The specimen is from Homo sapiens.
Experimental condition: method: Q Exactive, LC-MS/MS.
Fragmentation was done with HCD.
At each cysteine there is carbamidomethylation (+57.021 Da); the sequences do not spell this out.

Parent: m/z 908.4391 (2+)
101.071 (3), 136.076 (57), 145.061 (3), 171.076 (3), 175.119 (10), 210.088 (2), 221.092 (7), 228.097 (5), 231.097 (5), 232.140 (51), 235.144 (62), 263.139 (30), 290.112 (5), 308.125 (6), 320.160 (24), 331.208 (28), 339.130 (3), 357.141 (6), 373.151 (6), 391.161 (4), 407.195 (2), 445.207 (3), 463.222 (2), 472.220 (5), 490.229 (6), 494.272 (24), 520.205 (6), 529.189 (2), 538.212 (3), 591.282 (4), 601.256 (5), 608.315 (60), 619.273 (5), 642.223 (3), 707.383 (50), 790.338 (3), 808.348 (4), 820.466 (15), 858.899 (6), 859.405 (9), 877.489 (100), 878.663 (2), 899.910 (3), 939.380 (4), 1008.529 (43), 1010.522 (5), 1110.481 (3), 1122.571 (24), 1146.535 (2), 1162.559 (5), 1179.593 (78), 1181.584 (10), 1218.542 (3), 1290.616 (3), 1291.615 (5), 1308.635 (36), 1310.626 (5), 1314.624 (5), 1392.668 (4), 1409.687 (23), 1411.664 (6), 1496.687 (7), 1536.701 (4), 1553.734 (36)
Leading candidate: VYGSTEGNMGLVNYVGR [99%]
Modified residues: none; Calculated monoisotopic mass: 1814.8621 Da; Share of listed intensity explained: 88%; Organism: Homo sapiens; Residues the ladder does not order: none
Interpreted peaks:
| m/z | ion |
|---|---|
| 175.119 | y1 |
| 232.140 | y2 |
| 331.208 | y3 |
| 494.272 | y4 |
| 608.315 | y5 |
| 707.383 | y6 |
| 820.466 | y7 |
| 877.489 | y8 |
| 1008.529 | y9 |
| 1122.571 | y10 |
| 1179.593 | y11 |
| 1308.635 | y12 |
| 1409.687 | y13 |
| 1553.734 | y15 |
| 858.899 | y16^2+ |
| 263.139 | b2 |
| 320.160 | b3 |
| 407.195 | b4 |
| 808.348 | b8 |
| 939.380 | b9 |
| 591.282 | y5-17 |
| 1162.559 | y11-17 |
| 1290.616 | y12-18 |
| 1291.615 | y12-17 |
| 1392.668 | y13-17 |
| 1536.701 | y15-17 |
| 490.229 | b5-18 |
| 619.273 | b6-18 |
| 790.338 | b8-18 |
| 235.144 | a2 |
| 145.061 | internal GS |
| 221.092 | internal YG |
| 231.097 | internal TE |
| 290.112 | internal YGS-18 |
| 308.125 | internal YGS |
| 136.076 | imm Y |
| 859.405 | y16^2+ 13C |